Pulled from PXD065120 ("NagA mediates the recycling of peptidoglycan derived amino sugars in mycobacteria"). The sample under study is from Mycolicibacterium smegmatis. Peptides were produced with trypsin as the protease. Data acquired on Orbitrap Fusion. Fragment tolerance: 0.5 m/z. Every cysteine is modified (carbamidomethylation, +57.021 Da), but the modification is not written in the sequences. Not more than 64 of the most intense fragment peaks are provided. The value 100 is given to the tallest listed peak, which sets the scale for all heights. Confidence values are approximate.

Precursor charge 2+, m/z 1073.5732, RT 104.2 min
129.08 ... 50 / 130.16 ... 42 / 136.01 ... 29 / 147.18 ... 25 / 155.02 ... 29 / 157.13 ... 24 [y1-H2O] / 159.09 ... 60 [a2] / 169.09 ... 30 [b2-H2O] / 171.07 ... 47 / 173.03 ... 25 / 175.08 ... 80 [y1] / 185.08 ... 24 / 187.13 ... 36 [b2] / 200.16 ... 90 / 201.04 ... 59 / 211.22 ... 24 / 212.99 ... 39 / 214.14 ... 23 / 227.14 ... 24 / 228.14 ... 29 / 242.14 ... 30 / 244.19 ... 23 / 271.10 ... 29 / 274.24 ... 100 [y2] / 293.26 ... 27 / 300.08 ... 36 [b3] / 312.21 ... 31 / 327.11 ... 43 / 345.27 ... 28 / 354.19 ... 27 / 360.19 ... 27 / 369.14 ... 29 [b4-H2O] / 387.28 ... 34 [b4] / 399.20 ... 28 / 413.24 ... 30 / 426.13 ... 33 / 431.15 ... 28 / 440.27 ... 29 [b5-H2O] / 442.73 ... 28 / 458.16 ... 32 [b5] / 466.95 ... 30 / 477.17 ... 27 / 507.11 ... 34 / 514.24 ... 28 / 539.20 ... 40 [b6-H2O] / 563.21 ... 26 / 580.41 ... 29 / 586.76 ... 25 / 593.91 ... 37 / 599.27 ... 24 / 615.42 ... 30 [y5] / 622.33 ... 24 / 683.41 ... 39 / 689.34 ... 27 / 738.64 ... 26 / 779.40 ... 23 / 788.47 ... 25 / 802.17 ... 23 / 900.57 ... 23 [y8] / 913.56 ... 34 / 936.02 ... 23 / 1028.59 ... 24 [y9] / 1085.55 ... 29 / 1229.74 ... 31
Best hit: ADISAVPTTFDQSVVLLDVR, 0.90
Monoisotopic mass: 2145.1317 Da; Precursor mass error: +0.0 ppm; Share of listed intensity explained: 28%; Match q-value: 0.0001; Protein: Rhodanese-like domain protein (MSMEG_6425, A0R650); Protein positions: 9-28; Species: Mycolicibacterium smegmatis; Residues whose order the peaks leave open: A1-D2, V6-D11, S13-V15, L16-D18